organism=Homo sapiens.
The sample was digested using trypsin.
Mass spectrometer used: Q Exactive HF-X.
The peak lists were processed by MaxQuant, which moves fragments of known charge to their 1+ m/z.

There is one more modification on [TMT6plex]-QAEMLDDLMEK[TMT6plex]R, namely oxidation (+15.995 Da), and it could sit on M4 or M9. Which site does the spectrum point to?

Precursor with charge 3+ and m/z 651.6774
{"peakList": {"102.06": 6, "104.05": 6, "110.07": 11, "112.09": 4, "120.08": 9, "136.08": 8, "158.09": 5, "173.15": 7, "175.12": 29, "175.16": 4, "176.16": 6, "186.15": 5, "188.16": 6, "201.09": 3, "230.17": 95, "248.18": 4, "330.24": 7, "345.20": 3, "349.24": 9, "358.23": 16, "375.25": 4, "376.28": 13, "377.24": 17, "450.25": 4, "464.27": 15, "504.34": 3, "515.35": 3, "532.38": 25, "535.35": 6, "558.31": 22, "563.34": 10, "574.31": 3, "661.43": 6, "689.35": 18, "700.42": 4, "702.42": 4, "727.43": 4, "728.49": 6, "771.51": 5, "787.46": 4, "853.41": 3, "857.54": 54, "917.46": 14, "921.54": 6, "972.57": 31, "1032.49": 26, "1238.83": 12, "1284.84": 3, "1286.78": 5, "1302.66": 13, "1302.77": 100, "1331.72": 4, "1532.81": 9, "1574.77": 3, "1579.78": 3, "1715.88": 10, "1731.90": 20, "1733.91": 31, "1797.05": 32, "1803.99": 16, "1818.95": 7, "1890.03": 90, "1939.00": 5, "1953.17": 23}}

The modification resides on M9; written in full, [TMT6plex]-QAEMLDDLM[Oxidation]EK[TMT6plex]R. The modification must be on M9, not on M4, to fit b6 at 917.46, y5 at 921.54 and b7 at 1032.49.

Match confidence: 99%
Fragment annotation:
mz,ion
102.06,imm. E
104.05,imm. M
112.09,imm. R-NH3
158.09,y1-NH3
175.12,y1
230.17,tag ion
330.24,a1
358.23,b1
515.35,y2-NH3
532.38,y2
558.31,b3
661.43,y3
689.35,b4
857.54,y5-CH4SO
917.46,b6
921.54,y5
972.57,y6-CH4SO
1032.49,b7
1331.72,y9-CH4SO